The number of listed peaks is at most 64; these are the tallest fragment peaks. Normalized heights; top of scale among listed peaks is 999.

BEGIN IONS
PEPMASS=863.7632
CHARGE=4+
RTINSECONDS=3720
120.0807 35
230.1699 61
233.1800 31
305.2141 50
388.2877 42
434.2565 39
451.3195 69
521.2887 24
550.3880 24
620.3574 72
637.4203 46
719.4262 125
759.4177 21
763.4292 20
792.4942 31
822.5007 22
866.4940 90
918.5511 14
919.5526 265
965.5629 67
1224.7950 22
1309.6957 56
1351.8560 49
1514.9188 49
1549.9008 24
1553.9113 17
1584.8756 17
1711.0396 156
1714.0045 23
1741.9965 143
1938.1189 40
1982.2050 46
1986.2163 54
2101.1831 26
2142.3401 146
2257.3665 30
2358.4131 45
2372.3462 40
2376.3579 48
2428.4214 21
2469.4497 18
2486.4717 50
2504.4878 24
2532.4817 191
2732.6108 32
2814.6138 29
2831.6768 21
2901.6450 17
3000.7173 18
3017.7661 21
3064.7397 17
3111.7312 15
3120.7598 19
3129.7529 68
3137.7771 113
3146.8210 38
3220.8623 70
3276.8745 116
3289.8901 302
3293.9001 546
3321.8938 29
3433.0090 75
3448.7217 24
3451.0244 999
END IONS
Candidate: (tmtpro)-ESVVFVQTDK(tmtpro)PVYK(tmtpro)PGQSVK(tmtpro)
Confidence: 99%
Formula: C134[13C]28H263N29[15N]8O43; Theoretical neutral mass: 3451.0233 Da; Error: +0.1 ppm; Backbone bonds with an ion: 15 of 19; Measured neutral mass: 3451.024 Da; Residues the ladder does not order: Q7-D9, P11-V12, G16-Q17
Matched peaks: 451.3195 y1 +K(tmtpro), 550.3880 y2 +V, 637.4203 y3 +S, 822.5007 y5 +GQ, 919.5526 y6 +P, 1351.8560 y7 +K(tmtpro), 1514.9188 y8 +Y, 1711.0396 y10 +PV, 434.2565 b1 +(tmtpro)-E, 521.2887 b2 +S, 620.3574 b3 +V, 719.4262 b4 +V, 866.4940 b5 +F, 965.5629 b6 +V, 1309.6957 b9 +QTD, 1741.9965 b10 +K(tmtpro), 1938.1189 b12 +PV, 2101.1831 b13 +Y, 2469.4497 y14-18, 1714.0045 a10, 792.4942 int K(tmtpro)PVY, 120.0807 F immonium, 305.2141 whole tag

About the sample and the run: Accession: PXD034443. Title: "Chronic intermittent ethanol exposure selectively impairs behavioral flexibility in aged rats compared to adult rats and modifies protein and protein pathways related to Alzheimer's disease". The sample under study is from Rattus norvegicus. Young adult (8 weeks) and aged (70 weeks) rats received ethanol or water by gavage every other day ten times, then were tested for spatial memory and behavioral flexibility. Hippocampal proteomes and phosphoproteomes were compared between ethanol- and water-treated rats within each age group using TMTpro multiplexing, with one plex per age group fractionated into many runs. Experimental condition: material: hippocampus; time: aged (70 weeks old at start); tmt mix: ethanol gavage and water gavage rats; fraction: 13. Protease: trypsin. Instrument used: Q Exactive HF.